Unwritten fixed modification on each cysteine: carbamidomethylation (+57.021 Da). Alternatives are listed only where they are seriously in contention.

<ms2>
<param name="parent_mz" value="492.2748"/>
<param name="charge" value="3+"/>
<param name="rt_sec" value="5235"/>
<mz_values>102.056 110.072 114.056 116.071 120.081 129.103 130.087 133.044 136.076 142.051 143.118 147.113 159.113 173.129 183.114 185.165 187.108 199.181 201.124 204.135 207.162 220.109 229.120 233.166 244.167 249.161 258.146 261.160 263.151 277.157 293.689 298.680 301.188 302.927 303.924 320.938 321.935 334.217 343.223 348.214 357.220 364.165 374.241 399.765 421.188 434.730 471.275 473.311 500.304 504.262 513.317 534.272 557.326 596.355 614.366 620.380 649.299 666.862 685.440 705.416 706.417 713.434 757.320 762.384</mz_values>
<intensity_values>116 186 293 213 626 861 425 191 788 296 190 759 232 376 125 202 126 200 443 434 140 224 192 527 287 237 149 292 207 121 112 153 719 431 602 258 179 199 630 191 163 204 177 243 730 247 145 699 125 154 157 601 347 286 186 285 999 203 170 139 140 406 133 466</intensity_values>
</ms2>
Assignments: {"y1": 147.113, "y2": 204.135, "y3": 364.165, "y4": 421.188, "y5": 534.272, "y6": 649.299, "y7": 762.384, "b4": 513.317, "b5": 614.366, "b6": 713.434, "b6^2": 357.220, "b8^2": 471.275, "y1-18": 129.103, "y1-17": 130.087, "y2-17": 187.108, "b5-18": 596.355, "b5-18^2": 298.680, "b6-18^2": 348.214, "a6": 685.440, "immonium C(cam)": 133.044}
Call: KRDITVLDLGCGK
Estimated probability: 0.99
Modifications: only the fixed ones | Molecular formula: C62H111N19O20S | Monoisotopic mass: 1473.7973 Da | Explained intensity: 38% | Cleavages seen: 9 of 12 | From protein: mRNA cap guanine-N(7) methyltransferase (RNMT, O43148) | Residues: 196-208 | Neutral mass: 1473.803 Da

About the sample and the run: The biological source of the sample is Homo sapiens. Recorded for this sample: material: colorectal tissue, microdissected cells (FFPE); clinical group: cancer. Proteolytic enzyme: trypsin. The fragmentation method was HCD.